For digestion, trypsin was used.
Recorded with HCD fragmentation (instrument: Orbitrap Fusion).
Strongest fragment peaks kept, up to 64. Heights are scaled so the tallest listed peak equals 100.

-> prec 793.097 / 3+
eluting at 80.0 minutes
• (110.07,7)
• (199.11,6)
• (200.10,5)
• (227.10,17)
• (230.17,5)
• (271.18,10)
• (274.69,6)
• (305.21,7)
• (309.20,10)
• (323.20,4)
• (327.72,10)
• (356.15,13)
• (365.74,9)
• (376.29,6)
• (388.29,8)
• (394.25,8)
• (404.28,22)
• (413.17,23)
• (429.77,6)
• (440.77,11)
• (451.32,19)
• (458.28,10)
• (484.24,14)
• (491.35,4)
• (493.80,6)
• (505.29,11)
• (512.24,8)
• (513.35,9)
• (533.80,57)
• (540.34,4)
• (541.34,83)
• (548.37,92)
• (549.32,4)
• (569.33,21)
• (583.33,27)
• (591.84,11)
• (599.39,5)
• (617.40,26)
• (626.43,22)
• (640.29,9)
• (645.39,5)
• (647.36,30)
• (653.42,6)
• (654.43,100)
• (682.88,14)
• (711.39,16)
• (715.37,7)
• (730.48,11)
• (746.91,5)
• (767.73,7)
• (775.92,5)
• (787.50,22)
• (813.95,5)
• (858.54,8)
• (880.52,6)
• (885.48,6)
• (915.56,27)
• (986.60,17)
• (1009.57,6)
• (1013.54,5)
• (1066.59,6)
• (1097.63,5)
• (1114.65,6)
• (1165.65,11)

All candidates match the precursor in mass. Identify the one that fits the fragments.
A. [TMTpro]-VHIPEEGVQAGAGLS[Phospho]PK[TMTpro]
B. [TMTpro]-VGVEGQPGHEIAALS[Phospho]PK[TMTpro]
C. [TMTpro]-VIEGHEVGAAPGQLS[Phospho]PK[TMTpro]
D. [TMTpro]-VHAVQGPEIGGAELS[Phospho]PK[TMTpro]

Chosen: A ([TMTpro]-VHIPEEGVQAGAGLS[Phospho]PK[TMTpro]). Match counts for b and y ions: 23 for A, 5 for B, 8 for C and 7 for D.

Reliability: 0.99
Identified fragments: 654.43 (b3+), 548.37 (y2+), 541.34 (b2+), 533.80 (b7++), 647.36 (b9++), 915.56 (y7-H3PO4+), 583.33 (b8++), 617.40 (y3-H3PO4+), 413.17 (internal PEEG), 404.28 (b1+), 787.50 (y5-H3PO4+), 626.43 (a3+), 451.32 (y1+), 986.60 (y8-H3PO4+), 227.10 (internal PE), 711.39 (b11++), 682.88 (b10++), 356.15 (internal PEE), 1165.65 (b8+), 505.29 (b6++), 440.77 (b5++), 730.48 (y4-H3PO4+), 327.72 (b3++), 458.28 (y7-H3PO4++), 309.20 (y3-H3PO4++), 271.18 (b2++), 640.29 (internal PEEGVQ), 365.74 (y4-H3PO4++), 513.35 (a2+), 394.25 (y5-H3PO4++), 512.24 (internal PEEGV), 858.54 (y6-H3PO4+), 110.07 (Imm-H), 715.37 (y3+), 305.21 (cleaved tag), 1066.59 (b7+), 880.52 (b5+), 493.80 (y8-H3PO4++), 1009.57 (b6+), 376.29 (a1+), 274.69 (y2++), 429.77 (y6-H3PO4++), 885.48 (y5+), 1114.65 (y9-H3PO4+), 199.11 (internal PE-CO), 746.91 (b12++), 1013.54 (y7+), 200.10 (internal QA)